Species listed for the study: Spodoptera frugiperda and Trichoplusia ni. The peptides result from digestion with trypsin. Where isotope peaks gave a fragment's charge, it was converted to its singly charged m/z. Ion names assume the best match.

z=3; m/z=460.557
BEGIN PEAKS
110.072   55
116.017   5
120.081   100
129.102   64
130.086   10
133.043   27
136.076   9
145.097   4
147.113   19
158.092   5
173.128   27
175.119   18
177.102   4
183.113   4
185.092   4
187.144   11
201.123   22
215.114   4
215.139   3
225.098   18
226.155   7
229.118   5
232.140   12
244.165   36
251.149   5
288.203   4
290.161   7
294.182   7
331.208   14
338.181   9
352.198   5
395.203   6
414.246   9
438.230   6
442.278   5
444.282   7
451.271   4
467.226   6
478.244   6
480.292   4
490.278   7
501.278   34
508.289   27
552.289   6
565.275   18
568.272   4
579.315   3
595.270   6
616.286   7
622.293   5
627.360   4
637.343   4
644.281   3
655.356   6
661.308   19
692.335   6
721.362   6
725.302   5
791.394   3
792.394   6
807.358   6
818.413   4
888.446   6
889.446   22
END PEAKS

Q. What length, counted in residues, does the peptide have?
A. Length: 12 residues.

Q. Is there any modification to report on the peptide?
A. Affirmative: carbamidomethylation on C7 and oxidation on M9.

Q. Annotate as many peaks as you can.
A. 110.07: imm H, 120.08: imm F, 133.04: imm C(cam), 158.09: y1-17, 175.12: y1, 215.11: y2-17, 225.10: b2, 232.14: y2, 331.21: y3, 338.18: b3, 414.25: y4-64, 451.27: b4, 478.24: y4, 480.29: a5, 490.28: b5-18, 501.28: y5-64, 508.29: b5, 565.28: y5, 627.36: a6, 637.34: b6-18, 655.36: b6, 661.31: y6-64, 725.30: y6

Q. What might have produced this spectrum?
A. HSLLGFC[Carbamidomethyl]SM[Oxidation]VGR
Estimated probability: 99%

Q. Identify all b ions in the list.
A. b2, b3, b4, b5 and b6.

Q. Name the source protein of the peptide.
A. SFRICE_030461 (SFRICE_030461, A0A2H1VA76, Spodoptera frugiperda), residues 471 to 482 (other genes whose proteins hold it: 2).

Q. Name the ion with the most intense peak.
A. That peak, m/z 120.081, is imm F: the immonium ion of phenylalanine.

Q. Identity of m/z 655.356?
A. Identity of m/z 655.356: b6 - the first 6 residues (HSLLGF), charge 1+.